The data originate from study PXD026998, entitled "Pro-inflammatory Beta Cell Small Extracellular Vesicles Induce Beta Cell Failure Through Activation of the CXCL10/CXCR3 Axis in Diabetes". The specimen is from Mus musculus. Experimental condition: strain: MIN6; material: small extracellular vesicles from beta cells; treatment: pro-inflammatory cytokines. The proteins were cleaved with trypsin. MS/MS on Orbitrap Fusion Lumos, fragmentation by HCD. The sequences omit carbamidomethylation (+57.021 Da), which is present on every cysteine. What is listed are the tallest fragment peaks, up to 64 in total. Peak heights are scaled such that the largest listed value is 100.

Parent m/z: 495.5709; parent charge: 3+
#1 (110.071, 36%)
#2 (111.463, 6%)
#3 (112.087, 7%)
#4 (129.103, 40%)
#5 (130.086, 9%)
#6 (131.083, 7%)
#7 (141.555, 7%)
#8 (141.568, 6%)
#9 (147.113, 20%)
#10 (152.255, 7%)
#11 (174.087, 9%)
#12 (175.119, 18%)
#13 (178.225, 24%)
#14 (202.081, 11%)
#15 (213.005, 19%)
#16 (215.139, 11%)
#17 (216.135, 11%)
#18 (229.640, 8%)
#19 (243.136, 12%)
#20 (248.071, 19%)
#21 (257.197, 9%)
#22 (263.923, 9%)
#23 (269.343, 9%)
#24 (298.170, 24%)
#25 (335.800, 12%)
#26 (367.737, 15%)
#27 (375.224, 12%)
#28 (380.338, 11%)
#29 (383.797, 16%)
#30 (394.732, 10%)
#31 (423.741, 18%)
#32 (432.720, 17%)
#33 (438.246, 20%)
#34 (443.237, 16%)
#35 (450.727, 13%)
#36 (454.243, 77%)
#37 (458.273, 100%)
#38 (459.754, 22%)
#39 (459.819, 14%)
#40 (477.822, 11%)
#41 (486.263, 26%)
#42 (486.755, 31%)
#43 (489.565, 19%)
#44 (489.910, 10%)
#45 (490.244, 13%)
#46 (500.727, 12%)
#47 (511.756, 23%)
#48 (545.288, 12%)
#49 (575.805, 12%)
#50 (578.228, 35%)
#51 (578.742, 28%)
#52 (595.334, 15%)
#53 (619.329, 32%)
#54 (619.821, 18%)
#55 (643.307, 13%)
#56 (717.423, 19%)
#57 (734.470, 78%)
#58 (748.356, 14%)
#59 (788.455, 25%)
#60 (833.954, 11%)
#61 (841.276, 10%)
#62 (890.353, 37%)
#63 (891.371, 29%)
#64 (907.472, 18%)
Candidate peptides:
* SCSKDPSGAHPSVR [99%]
PTMs: only the fixed ones; Error: +4.8 ppm; Share of listed intensity explained: 33%; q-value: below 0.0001; Organism: Mus musculus; Neutral mass: 1483.691 Da; Stretches of unproven order: S1-C2, P6-A9, P11-V13
Peak annotations:
458.273: y4
454.243: y9^2
110.071: imm(H)
578.228: b5
298.170: y5^2
511.756: y10^2
489.565: precursor-18^3
248.071: b2
175.119: y1
907.472: y9
595.334: y5
575.805: y11^2
229.640: y4^2
112.087: imm(R-17)